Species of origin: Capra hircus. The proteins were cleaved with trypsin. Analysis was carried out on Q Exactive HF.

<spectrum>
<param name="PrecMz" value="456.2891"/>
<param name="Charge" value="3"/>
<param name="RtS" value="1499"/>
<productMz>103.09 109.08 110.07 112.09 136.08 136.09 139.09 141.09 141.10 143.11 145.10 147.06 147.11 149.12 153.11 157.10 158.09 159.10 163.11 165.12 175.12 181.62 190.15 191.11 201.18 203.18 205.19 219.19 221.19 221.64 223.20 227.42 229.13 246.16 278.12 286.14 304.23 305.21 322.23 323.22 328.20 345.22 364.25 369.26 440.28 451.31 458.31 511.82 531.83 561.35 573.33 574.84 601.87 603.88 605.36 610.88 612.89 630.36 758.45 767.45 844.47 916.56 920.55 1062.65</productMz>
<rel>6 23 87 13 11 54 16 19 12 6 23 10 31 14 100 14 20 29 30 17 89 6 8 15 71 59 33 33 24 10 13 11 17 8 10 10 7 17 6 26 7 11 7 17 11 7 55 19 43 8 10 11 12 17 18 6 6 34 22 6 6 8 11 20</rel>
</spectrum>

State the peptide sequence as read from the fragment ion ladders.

The precursor at m/z 456.2891, charge 3+, has a neutral mass of 1365.845 Da.

The y series is read from the C-terminus and starts from water plus a proton (19.018):
y1 175.12: +156.10 = R
y2 246.16: +71.04 = A
y3 345.22: +99.06 = V
y4 458.31: +113.09 = L/I
y5 573.33: +115.02 = D
y6 630.36: +57.03 = G
How far from the last y ion to MH+? 736.49 = K(+304.21) with the terminal +304.21

Sequence matched: [iTRAQ8plex]-K[iTRAQ8plex]GDIVAR (theoretical mass 1365.855 Da). The masses do not tell L from I, so that choice is not read from the ladders.

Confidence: very strong
Peaks accounted for: 112.09 R-NH3 immonium, 158.09 y1-NH3, 175.12 y1, 229.13 y2-NH3, 246.16 y2, 286.14 GDI internal, 328.20 y3-NH3, 345.22 y3, 369.26 b1²⁺, 458.31 y4, 511.82 b4²⁺, 573.33 y5, 630.36 y6